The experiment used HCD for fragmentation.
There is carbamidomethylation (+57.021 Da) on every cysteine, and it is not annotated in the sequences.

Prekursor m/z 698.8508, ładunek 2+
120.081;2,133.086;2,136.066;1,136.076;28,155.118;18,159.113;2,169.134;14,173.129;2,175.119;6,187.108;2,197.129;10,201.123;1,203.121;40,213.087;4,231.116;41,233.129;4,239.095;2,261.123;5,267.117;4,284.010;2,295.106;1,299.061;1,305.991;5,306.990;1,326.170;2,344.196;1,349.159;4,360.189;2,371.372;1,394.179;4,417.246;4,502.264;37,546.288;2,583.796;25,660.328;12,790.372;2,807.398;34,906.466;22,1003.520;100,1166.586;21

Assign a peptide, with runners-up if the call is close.
VMYPVFNELER
Match confidence: confident

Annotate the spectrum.
* 120.081 = immonium F
* 136.076 = immonium Y
* 169.134 = int(PV-28)
* 175.119 = y1
* 197.129 = int(PV)
* 203.121 = a2
* 231.116 = b2
* 233.129 = int(YP-28)
* 261.123 = int(YP)
* 344.196 = int(PVF)
* 360.189 = int(YPV)
* 394.179 = b3
* 417.246 = y3
* 502.264 = y8^2+
* 546.288 = y4
* 583.796 = y9^2+
* 660.328 = y5
* 790.372 = y6-17
* 807.398 = y6
* 906.466 = y7
* 1003.520 = y8
* 1166.586 = y9